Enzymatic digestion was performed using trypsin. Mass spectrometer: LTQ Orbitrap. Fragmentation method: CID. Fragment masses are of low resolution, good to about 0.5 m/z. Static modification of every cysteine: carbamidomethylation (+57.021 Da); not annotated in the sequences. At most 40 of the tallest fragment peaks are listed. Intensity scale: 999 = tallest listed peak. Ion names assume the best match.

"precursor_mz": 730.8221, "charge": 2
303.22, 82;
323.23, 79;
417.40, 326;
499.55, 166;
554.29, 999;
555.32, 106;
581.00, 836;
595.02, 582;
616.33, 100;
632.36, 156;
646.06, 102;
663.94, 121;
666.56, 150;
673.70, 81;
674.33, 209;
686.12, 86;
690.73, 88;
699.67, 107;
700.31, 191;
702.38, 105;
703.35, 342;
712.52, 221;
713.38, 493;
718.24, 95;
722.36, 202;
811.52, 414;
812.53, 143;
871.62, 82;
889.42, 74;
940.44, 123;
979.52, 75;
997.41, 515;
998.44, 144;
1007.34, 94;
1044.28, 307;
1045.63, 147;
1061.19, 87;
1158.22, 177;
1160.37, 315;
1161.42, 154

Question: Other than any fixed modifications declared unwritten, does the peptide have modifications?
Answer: Nope.

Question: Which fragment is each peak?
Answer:
y5 554.29
y10++ 581.00
y9 997.41
y7 811.52
b8-H2O 703.35
y4 417.40
y10 1160.37
b10 1044.28
b11 1158.22
y9++ 499.55
y10 isotope 1161.42
y9 isotope 998.44
y7 isotope 812.53
y8 940.44
y5 isotope 555.32
y13++ 702.38
y3 303.22
y12++ 673.70
y9-H2O 979.52
b9-H2O 889.42

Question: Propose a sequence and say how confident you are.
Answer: {"GGGEYGEAWHNAGR": "near certain, 99%"}